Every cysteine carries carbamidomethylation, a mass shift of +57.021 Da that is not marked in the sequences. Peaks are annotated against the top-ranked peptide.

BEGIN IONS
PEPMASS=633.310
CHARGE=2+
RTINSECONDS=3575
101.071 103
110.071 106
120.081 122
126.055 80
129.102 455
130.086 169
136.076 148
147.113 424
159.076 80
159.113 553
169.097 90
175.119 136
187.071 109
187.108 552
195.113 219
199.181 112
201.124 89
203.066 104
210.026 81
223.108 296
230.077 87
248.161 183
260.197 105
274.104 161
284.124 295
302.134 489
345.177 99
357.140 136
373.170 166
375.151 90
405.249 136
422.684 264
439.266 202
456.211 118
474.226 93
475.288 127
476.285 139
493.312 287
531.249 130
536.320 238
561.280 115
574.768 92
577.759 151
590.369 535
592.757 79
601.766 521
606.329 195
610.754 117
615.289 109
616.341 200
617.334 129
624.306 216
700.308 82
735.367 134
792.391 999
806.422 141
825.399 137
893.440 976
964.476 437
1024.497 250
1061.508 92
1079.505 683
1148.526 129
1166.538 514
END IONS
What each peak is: y7 = 792.39; y8 = 893.44; y10 = 1079.51; a2 = 159.11; b2 = 187.11; y11 = 1166.54; b3 = 302.13; y1-H2O = 129.10; y9 = 964.48; y1 = 147.11; b3-H2O = 284.12; p-H2O²⁺ = 624.31; y5 = 606.33; y2 = 248.16; y1-NH3 = 130.09; b4 = 373.17; internal SDA = 274.10; y6 = 735.37; y11-H2O = 1148.53; y4 = 475.29; b5-H2O = 456.21; internal DA = 187.07; internal SD = 203.07; a4 = 345.18; y11-H2O²⁺ = 574.77; b2-H2O = 169.10; internal SDAT = 375.15; internal TG = 159.08
Candidate peptides: {"VSDATGQ[+0.9840]MNLTK": "confident, 99%"}
Order taken from the database: N9-L10

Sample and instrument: The biological source of the sample is Homo sapiens. The sample: material: glioblastoma cell line cells. Fragmentation mode: HCD.